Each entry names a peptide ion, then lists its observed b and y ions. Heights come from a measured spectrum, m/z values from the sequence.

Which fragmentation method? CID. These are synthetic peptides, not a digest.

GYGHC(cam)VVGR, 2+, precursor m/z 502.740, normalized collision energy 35
175.119:30 "y1"
221.092:40 "b2"
232.140:170 "y2"
278.114:20 "b3"
331.209:200 "y3"
364.187:599 "y6²⁺"
387.174:200 "b7²⁺"
392.698:999 "y7²⁺"
415.172:240 "b4"
415.684:50 "b8²⁺"
430.277:280 "y4"
474.229:190 "y8²⁺"
575.203:120 "b5"
590.308:939 "y5"
674.271:140 "b6"
727.367:120 "y6"
773.340:190 "b7"
784.388:280 "y7"
830.361:40 "b8"

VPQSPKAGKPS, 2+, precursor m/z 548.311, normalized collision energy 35
197.128:30 "b2"
203.103:310 "y2"
325.187:30 "b3"
388.219:20 "y4"
412.219:60 "b4"
447.264:60 "b9²⁺"
450.251:100 "y9²⁺"
459.256:30 "y5"
495.790:130 "b10²⁺"
498.777:999 "y10²⁺"
587.351:10 "y6"
637.367:30 "b6"
684.404:160 "y7"
708.404:30 "b7"
765.425:20 "b8"
771.436:150 "y8"
893.520:539 "b9"
899.495:50 "y9"

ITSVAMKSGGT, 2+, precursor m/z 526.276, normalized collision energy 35
215.139:280 "b2"
302.171:30 "b3"
321.140:40 "y4"
366.210:10 "b7²⁺"
375.694:10 "y8²⁺"
401.239:220 "b4"
409.726:679 "b8²⁺"
419.210:110 "y9²⁺"
438.236:40 "b9²⁺"
449.235:290 "y5"
466.747:100 "b10²⁺"
469.734:110 "y10²⁺"
472.277:240 "b5"
580.276:619 "y6"
603.317:160 "b6"
651.313:999 "y7"
731.412:140 "b7"
750.381:180 "y8"
818.444:50 "b8"
837.413:969 "y9"
875.466:40 "b9"
932.487:90 "b10"
938.461:80 "y10"